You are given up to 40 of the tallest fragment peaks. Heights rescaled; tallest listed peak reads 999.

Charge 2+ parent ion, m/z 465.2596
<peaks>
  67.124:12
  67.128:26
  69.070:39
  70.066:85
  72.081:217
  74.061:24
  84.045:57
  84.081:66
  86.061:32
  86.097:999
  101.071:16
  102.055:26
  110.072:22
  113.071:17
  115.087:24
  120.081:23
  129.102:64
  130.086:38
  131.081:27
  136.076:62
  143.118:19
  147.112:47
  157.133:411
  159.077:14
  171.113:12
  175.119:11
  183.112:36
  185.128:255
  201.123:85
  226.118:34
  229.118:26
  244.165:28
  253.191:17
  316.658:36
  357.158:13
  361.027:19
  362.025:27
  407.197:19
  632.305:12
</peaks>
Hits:
1) ALIPQMEK | 0.90
PTMs: none
Formula: C41H72N10O12S
Intensity explained: 73%
Bonds covered: 4 of 7
Protein match: Oligopeptidase F (pepF, A0A0B6AR47)
Position in protein: 43-50
Precursor neutral mass: 928.505 Da
Residues the ladder does not order: A1-L2, P4-Q5, M6-E7
Explained peaks: y1 (147.112) | y3 (407.197) | y5 (632.305) | y5²⁺ (316.658) | b2 (185.128) | y1-H2O (129.102) | y1-NH3 (130.086) | a2 (157.133) | internal-PQ (226.118) | internal-PQM (357.158) | P immonium (70.066) | E-H2O immonium (84.045) | K-NH3 immonium (84.081) | L/I immonium (86.097) | Q immonium (101.071) | E immonium (102.055)

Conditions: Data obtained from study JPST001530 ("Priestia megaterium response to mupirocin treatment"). Sampled organism(s): Priestia megaterium NBRC 15308 = ATCC 14581. Sample conditions: strain: NBRC 15308 (ATCC 14581). Digestion enzyme: trypsin. The mass spectrometer used for acquisition was Q Exactive.